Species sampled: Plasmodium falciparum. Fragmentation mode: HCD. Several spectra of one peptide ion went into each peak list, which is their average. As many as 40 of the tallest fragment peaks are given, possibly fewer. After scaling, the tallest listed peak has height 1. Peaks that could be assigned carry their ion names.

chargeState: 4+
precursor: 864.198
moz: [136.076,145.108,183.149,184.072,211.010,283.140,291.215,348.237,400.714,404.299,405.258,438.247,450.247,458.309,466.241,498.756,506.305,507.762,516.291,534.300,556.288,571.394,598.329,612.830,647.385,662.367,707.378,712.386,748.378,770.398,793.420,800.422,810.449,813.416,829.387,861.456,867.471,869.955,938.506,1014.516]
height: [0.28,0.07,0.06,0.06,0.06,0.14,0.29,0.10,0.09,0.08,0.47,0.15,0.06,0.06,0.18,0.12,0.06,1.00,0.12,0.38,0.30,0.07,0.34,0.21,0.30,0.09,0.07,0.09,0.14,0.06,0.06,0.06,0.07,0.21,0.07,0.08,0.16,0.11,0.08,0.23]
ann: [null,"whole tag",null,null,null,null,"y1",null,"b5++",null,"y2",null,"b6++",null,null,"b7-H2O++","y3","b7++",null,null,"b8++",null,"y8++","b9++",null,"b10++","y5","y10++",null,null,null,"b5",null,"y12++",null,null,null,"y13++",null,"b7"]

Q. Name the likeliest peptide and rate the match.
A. [iTRAQ4plex]-RLPC[Carbamidomethyl]EVDPLVFNMISDIDK[iTRAQ4plex]SENSTNK[iTRAQ4plex]
Estimated probability: 99%
Other candidates: nothing close